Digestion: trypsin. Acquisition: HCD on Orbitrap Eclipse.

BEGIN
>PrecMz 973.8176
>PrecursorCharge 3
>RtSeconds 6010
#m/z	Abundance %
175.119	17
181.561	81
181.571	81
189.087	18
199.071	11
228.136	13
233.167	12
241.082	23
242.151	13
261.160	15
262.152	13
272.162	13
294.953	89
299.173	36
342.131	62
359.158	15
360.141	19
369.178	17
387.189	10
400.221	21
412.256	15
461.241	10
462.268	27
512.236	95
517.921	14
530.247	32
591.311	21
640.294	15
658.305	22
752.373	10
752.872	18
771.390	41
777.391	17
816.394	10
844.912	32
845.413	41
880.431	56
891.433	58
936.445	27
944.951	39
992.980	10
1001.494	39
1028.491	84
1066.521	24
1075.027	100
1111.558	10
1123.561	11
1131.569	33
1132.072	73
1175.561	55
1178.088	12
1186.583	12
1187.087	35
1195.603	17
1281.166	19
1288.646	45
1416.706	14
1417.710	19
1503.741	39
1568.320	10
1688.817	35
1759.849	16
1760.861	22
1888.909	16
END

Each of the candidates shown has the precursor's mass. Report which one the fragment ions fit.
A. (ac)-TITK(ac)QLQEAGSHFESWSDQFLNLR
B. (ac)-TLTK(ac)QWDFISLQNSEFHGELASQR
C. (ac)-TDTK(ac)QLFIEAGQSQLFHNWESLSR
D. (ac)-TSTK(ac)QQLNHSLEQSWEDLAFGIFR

Choice C ((ac)-TDTK(ac)QLFIEAGQSQLFHNWESLSR). Match counts for b and y ions: 1 for A, 3 for B, 27 for C and 1 for D.

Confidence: confident
What each peak is: 175.119 [y1]; 262.152 [y2]; 462.268 [y4]; 591.311 [y5]; 777.391 [y6]; 891.433 [y7]; 1028.491 [y8]; 1175.561 [y9]; 1688.817 [y14]; 844.912 [y14++]; 1759.849 [y15]; 880.431 [y15++]; 1888.909 [y16]; 944.951 [y16++]; 1001.494 [y17++]; 1075.027 [y18++]; 1131.569 [y19++]; 1195.603 [y20++]; 360.141 [b3]; 530.247 [b4]; 658.305 [b5]; 771.390 [b6]; 1288.646 [b11]; 1416.706 [b12]; 1503.741 [b13]; 752.373 [b13++]; 816.394 [b14++]; 936.445 [y16-NH3++]; 992.980 [y17-NH3++]; 1066.521 [y18-NH3++]; 1187.087 [y20-NH3++]; 241.082 [b2-H2O]; 342.131 [b3-H2O]; 512.236 [b4-H2O]; 640.294 [b5-H2O]; 233.167 [LF-CO internal]; 242.151 [QL internal]; 261.160 [LF internal]; 272.162 [TK(ac) internal]; 299.173 [K(ac)Q internal]; 369.178 [DTK(ac)-H2O internal]; 387.189 [DTK(ac) internal]; 400.221 [TK(ac)Q internal]; 412.256 [K(ac)QL internal]; 461.241 [FIEA internal]; 752.872 [b13++ 13C]; 845.413 [y14++ 13C]; 1132.072 [y19++ 13C]; 1417.710 [b12 13C]; 1760.861 [y15 13C]